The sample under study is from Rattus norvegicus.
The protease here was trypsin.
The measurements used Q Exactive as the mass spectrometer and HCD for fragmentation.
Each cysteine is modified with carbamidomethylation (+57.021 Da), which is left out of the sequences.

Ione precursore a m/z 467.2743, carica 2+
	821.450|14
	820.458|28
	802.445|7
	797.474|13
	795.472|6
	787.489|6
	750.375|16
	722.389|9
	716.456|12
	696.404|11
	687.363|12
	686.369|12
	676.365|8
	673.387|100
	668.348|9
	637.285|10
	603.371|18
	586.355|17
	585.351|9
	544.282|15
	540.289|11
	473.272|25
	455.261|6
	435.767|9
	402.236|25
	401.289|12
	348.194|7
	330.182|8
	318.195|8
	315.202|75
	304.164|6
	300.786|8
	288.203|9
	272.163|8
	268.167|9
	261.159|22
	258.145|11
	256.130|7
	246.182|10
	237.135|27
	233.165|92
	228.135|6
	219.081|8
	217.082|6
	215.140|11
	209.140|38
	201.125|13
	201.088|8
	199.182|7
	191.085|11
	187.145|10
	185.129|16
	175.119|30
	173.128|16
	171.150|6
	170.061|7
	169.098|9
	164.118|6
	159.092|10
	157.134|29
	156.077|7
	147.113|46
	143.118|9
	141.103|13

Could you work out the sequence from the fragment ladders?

Converting the precursor at m/z 467.2743 (2+) to neutral mass gives 932.534 Da.

The y series goes from the C-terminus, and its starting value is water plus a proton (19.018):
y1 147.113: +128.095 = K
y3 315.202: +168.089 = a gap that may be A + P (this step gives no order)
y4 402.236: +87.034 = S
y5 473.272: +71.036 = A
y6 586.355: +113.083 = L/I
y7 673.387: +87.032 = S
y8 820.458: +147.071 = F
Subtract the last y ion from the whole peptide (MH+): 113.08 = L/I

b series, read from the N-terminus, beginning at a proton (1.007):
b2 261.159: +260.152 = a gap that may be F + L/I (this step gives no order)
b3 348.194: +87.035 = S

That gives LFSLAS<168.089>K; these steps do not settle the rest. I and L are not distinguished.

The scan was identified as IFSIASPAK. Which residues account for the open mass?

168.089 Da is PA, whose residues add up to 168.090.
Peptide mass: 932.533 Da (calculated).

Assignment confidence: 0.99
Ion assignments:
y7: 673.387
a2: 233.165
y3: 315.202
y1: 147.113
int(IA-CO): 157.134
y8: 820.458
y4: 402.236
y5: 473.272
b2: 261.159
y6: 586.355
int(IA): 185.129
y2-NH3: 201.125
int(PA-CO): 141.103
int(PA): 169.098
b3-H2O: 330.182
b3: 348.194
int(ASP): 256.130
y8-H2O: 802.445
y5-H2O++: 228.135
y5-H2O: 455.261